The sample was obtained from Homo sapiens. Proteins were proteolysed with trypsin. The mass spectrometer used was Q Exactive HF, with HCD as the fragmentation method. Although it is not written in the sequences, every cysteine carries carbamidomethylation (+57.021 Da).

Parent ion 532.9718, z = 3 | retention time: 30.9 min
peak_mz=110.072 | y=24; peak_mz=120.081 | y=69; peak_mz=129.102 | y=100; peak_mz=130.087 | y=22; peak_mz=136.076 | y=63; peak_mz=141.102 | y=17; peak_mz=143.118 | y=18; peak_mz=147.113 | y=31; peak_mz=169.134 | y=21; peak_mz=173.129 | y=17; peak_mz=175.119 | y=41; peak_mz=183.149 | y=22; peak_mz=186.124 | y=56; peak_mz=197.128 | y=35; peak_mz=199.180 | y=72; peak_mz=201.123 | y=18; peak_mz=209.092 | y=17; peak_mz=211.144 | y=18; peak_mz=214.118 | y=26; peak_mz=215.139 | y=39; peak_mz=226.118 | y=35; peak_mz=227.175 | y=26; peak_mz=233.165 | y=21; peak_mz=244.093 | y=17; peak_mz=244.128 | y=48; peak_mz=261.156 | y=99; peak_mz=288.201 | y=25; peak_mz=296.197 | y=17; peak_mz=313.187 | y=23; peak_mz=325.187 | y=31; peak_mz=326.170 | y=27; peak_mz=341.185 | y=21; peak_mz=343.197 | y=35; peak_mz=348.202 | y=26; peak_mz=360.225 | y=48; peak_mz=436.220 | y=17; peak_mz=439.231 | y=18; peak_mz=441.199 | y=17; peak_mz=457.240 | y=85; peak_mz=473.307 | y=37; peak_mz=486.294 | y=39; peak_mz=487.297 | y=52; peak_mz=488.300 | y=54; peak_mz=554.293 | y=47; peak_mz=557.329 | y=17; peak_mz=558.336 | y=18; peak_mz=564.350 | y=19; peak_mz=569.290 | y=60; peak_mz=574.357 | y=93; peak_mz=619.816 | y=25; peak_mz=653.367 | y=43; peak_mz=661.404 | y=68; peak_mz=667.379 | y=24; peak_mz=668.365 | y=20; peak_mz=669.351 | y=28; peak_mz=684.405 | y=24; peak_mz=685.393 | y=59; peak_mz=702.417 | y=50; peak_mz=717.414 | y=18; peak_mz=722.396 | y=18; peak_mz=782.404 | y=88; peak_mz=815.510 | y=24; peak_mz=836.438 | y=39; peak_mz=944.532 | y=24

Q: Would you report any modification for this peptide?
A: Negative.

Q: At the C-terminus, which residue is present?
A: The residue is lysine (K).

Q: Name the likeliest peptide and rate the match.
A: NVKDPVEIQTLVNK
Probability correct: 0.99

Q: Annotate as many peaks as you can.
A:
- 129.102: y1-H2O+
- 261.156: y2+
- 574.357: y5+
- 782.404: b7+
- 457.240: b4+
- 685.393: y6-NH3+
- 186.124: a2+
- 702.417: y6+
- 244.128: y2-NH3+
- 360.225: y3+
- 554.293: b5+
- 653.367: b6+
- 215.139: internal TL
- 473.307: y4+
- 197.128: internal PV
- 343.197: y3-NH3+
- 147.113: y1+
- 325.187: b3-NH3+
- 326.170: internal PVE
- 214.118: b2+
- 944.532: y8+
- 684.405: y6-H2O+
- 130.087: y1-NH3+
- 169.134: internal PV-CO
- 341.185: internal KDP
- 668.365: internal PVEIQT
- 439.231: b4-H2O+
- 441.199: internal DPVE
- 557.329: y5-NH3+

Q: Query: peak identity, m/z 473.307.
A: The ion at m/z 473.307 is y4+, corresponding to the last 4 residues (LVNK), charge 1+.

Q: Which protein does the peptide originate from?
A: LYR motif-containing protein 4 (LYRM4, Q9HD34), residues 45 to 58.